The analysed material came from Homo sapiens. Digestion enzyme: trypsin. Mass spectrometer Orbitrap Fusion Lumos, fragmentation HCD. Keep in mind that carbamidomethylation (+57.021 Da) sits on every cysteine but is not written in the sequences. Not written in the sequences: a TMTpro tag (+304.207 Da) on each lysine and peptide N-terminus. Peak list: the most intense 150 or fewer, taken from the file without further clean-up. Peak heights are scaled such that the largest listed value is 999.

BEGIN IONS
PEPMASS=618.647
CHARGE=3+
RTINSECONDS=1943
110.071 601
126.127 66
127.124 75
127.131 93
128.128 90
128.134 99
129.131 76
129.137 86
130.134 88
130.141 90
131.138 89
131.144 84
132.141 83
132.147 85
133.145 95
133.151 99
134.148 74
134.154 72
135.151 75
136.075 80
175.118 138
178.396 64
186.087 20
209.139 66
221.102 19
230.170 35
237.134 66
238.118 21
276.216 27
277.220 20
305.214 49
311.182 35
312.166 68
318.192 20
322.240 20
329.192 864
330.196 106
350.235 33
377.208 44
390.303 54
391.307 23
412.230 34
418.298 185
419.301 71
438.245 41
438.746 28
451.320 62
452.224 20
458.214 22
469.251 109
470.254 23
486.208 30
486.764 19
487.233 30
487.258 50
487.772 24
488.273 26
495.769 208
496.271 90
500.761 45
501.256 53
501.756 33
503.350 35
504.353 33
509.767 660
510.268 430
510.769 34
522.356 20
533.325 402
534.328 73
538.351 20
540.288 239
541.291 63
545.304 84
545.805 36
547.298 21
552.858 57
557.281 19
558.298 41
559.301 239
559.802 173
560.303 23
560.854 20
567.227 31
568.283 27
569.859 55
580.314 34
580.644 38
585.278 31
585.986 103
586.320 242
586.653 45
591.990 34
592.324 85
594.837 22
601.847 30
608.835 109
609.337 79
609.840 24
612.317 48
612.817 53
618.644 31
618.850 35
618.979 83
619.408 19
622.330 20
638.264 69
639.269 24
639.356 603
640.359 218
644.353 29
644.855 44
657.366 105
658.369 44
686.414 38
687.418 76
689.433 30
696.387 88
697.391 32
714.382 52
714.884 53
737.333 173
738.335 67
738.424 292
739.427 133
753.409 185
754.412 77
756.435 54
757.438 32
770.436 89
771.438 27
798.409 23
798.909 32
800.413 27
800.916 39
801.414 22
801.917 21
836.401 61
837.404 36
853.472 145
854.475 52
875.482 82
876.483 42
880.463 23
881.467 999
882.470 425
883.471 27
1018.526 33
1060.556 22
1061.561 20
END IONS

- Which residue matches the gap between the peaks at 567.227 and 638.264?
  The spacing of 71.037 matches alanine (A), whose residue mass is 71.037.

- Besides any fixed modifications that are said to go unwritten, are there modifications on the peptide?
  Yep: phosphorylation on T11.

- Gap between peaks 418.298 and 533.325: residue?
  The residue matching the gap of 115.027 is aspartate (D), residue mass 115.027.

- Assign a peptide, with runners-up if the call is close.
  LDYGQHVVAGT(ph)PGR (0.99)

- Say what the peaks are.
  * 881.467 = b5
* 329.192 = y3
* 509.767 = b6++
* 639.356 = y7-H3PO4
* 110.071 = imm H
* 510.268 = b6++ isotope
* 882.470 = b5 isotope
* 533.325 = b2
* 738.424 = y8-H3PO4
* 559.301 = b7++
* 540.288 = y6-H3PO4
* 640.359 = y7-H3PO4 isotope
* 418.298 = b1
* 753.409 = b4
* 559.802 = b7++ isotope
* 737.333 = y7
* 853.472 = a5
* 175.118 = y1
* 739.427 = y8-H3PO4 isotope
* 469.251 = y5-H3PO4
* 608.835 = b8++
* 330.196 = y3 isotope
* 585.986 = precursor-H3PO4+++
* 128.134 = reporter ion
* 133.151 = reporter ion
* 133.145 = reporter ion
* 127.131 = reporter ion
* 130.141 = reporter ion
* 128.128 = reporter ion
* 131.138 = reporter ion
* 130.134 = reporter ion
* 696.387 = b3
* 129.137 = reporter ion
* 132.147 = reporter ion
* 131.144 = reporter ion
* 132.141 = reporter ion
* 875.482 = y9-H3PO4
* 136.075 = imm Y
* 609.337 = b8++ isotope
* 754.412 = b4 isotope
* 129.131 = reporter ion
* 127.124 = reporter ion
* 135.151 = reporter ion
* 134.148 = reporter ion
* 534.328 = b2 isotope
* 134.154 = reporter ion
* 419.301 = b1 isotope
* 638.264 = y6
* 312.166 = y3-NH3
* 738.335 = y7 isotope
* 237.134 = internal HV
* 209.139 = internal HV-CO
* 126.127 = reporter ion
* 541.291 = y6-H3PO4 isotope
* 836.401 = y8
* 390.303 = a1
* 612.817 = y12-H3PO4++ isotope
* 714.884 = b11-H3PO4++ isotope
* 501.256 = b6-NH3++
* 854.475 = a5 isotope
* 714.382 = b11-H3PO4++
* 305.214 = tag ion
* 612.317 = y12-H3PO4++
* 500.761 = b6-H2O++
* 644.855 = b9++ isotope
* 876.483 = y9-H3PO4 isotope
* 438.245 = y9-H3PO4++
* 837.404 = y8 isotope
* 311.182 = y3-H2O
* 412.230 = y4-H3PO4
* 510.769 = b6++ 2nd isotope
* 1018.526 = b6
* 501.756 = b6-NH3++ isotope
* 697.391 = b3 isotope
* 567.227 = y5
* 618.644 = precursor+++
* 487.233 = y9++
* 486.208 = internal YGQH
* 644.353 = b9++
* 438.746 = y9-H3PO4++ isotope
* 883.471 = b5 2nd isotope
* 609.840 = b8++ 2nd isotope
* 639.269 = y6 isotope
* 391.307 = a1 isotope
* 560.303 = b7++ 2nd isotope
* 470.254 = y5-H3PO4 isotope
* 1060.556 = y11-H3PO4
* 1061.561 = y11-H3PO4 isotope
* 186.087 = internal GQ

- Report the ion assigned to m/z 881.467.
  The ion b5 gives the peak at m/z 881.467; it corresponds to the first 5 residues (LDYGQ), charge 1+.

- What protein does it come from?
  Eukaryotic initiation factor 4A-III (EIF4A3, P38919), residues 153 to 166.

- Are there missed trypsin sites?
  None were missed.